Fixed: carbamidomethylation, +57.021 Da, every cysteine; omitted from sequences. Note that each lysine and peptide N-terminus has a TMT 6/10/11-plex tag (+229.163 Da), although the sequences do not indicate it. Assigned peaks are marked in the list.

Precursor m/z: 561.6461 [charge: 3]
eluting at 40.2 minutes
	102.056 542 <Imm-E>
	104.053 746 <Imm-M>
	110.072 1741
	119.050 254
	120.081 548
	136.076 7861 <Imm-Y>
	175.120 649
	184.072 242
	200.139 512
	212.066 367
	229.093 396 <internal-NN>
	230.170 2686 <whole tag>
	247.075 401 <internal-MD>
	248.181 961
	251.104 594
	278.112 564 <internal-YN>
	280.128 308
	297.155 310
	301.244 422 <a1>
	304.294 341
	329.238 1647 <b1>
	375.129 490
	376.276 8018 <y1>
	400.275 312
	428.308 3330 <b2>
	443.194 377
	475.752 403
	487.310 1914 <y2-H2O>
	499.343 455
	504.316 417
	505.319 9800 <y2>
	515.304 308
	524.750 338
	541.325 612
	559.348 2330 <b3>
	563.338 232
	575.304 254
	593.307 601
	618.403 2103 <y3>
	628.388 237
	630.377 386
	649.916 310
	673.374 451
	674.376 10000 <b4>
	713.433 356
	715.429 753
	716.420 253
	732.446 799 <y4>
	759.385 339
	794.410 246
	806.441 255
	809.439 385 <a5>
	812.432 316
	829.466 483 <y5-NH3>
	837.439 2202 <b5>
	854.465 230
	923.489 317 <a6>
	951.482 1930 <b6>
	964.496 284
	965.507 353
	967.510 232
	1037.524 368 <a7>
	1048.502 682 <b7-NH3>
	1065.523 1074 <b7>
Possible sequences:
* VVMDYNNLEK (confidence 99%)
Monoisotopic mass: 1681.9115 Da
Mass error: +3.0 ppm
Cleavages seen: 9 of 9
Order taken from the database: none

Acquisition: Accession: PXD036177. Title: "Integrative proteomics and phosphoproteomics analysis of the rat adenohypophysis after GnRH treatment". Sampled organism(s): Rattus norvegicus. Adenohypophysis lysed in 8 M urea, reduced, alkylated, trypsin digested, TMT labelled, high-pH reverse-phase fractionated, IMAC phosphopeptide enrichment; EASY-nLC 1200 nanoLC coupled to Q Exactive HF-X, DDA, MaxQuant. Sample details: material: adenohypophysis; multiplexed conditions: negative control and GnRH (gonadorelin) treated. Proteins were cut into peptides with trypsin. MS2 fragmentation method: HCD.